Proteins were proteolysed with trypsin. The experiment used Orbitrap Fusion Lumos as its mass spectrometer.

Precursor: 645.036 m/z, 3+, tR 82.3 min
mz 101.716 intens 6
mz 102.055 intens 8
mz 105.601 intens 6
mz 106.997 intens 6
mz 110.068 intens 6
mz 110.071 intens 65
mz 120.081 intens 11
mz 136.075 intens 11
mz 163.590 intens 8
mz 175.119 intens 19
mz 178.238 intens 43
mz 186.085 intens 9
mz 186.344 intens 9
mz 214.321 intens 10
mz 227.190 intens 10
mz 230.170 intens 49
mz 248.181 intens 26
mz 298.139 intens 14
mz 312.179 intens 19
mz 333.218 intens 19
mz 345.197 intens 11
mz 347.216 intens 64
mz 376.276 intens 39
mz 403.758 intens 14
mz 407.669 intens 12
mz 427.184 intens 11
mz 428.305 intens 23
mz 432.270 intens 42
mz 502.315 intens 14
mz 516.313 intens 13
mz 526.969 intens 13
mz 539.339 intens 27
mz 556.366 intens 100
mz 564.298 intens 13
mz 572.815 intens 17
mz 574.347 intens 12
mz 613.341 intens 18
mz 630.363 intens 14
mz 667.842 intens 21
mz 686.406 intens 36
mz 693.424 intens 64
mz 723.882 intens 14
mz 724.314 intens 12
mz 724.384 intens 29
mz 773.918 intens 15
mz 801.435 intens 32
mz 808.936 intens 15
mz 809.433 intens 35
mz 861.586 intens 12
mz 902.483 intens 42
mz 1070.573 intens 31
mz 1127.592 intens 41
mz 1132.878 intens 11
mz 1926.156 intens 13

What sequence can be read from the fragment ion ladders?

With a charge of 3+, the precursor at m/z 645.036 amounts to 1932.086 Da as a neutral molecule.

The y ladder begins at 19.018 (water plus a proton) and is read from the C-terminus:
y1 376.276: +357.258 = K(+229.16)
y2 539.339: +163.063 = Y
y3 686.406: +147.067 = F
y4 801.435: +115.029 = D
y5 902.483: +101.048 = T
y7 1070.573: +168.090 = a gap consistent with A + P
y8 1127.592: +57.019 = G
Interval from the last y ion to the full peptide (MH+): 805.50 = a gap, left open

b-ion ladder, read starting at the N-terminus, from a single proton (1.007):
b2 428.305: +427.298 = a mass that would fit V + V, after taking off the terminal +229.16
b3 556.366: +128.061 = Q
b4 693.424: +137.058 = H

The complement of y 1127.592 lies 113.08 from b 693.424: L/I

These singly charged ions give only part of the sequence: [427.298 Da]QHLG[168.090 Da]TDFYK[TMT6plex]. I and L are not distinguished.

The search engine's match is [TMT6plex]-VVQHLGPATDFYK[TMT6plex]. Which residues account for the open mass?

Gap 427.298 -> [TMT6plex]-VV (427.300)
Gap 168.090 -> PA (168.090)
The peptide's calculated mass is 1932.087 Da.

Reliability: 0.99
Peaks accounted for: 110.071 immonium H, 120.081 immonium F, 136.075 immonium Y, 230.170 intact tag, 347.216 b4++, 376.276 y1, 403.758 b5++, 428.305 b2, 432.270 b6++, 516.313 b8++, 539.339 y2, 556.366 b3, 564.298 y8++, 686.406 y3, 693.424 b4, 801.435 y4, 902.483 y5, 1070.573 y7, 1127.592 y8